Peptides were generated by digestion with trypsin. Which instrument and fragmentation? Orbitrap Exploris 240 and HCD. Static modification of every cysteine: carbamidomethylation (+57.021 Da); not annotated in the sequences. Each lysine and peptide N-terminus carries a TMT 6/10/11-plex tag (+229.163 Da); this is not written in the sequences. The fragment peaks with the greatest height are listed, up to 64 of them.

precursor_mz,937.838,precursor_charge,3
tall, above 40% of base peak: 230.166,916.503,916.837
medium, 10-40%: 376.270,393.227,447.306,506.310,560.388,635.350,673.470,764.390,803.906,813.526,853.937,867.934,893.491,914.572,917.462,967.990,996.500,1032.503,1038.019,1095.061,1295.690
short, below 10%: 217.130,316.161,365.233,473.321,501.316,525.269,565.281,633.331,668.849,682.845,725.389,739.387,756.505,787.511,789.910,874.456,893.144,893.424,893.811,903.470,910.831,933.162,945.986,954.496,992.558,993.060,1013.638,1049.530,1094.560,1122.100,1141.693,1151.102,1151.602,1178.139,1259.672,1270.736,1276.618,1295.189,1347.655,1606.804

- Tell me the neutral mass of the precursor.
  By the relation M = (m/z − 1.00728) × 3, M is 2810.492 Da.

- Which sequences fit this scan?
  YLEEERPFAIEQVTGM(ox)LLAK [99%]

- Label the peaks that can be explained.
  916.84 -> prec-CH4SO³⁺+i, 230.17 -> intact tag, 916.50 -> prec-CH4SO³⁺, 447.31 -> y(2), 867.93 -> b(12)²⁺, 376.27 -> y(1), 560.39 -> y(3), 914.57 -> y(7)-CH4SO, 803.91 -> b(11)²⁺, 813.53 -> y(6)-CH4SO, 996.50 -> b(15)²⁺, 1032.50 -> b(6)-NH3, 764.39 -> b(4), 673.47 -> y(4), 393.23 -> b(1), 635.35 -> b(3), 917.46 -> b(13)²⁺, 506.31 -> b(2), 967.99 -> b(14)²⁺, 365.23 -> a(1), 1013.64 -> y(8)-CH4SO, 756.51 -> y(5)-CH4SO, 739.39 -> b(10)²⁺, 525.27 -> b(6)²⁺, 1347.66 -> b(9)-NH3, 893.42 -> b(5), 565.28 -> b(7)-NH3²⁺, 682.85 -> b(9)²⁺, 1141.69 -> y(9)-CH4SO, 316.16 -> int(PFA), 1606.80 -> b(11), 1270.74 -> y(10)-CH4SO, 1276.62 -> b(8)-NH3, 1049.53 -> b(6)

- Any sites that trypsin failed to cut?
  Missed cleavages: none.

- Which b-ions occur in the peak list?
  b1, b2, b3, b4, b5, b6, b9, b10, b11, b12, b13, b14 and b15.

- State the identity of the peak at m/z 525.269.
  That's b(6)²⁺ at m/z 525.269, in other words the first 6 residues (YLEEER), charge 2+.

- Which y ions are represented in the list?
  y1, y2, y3 and y4.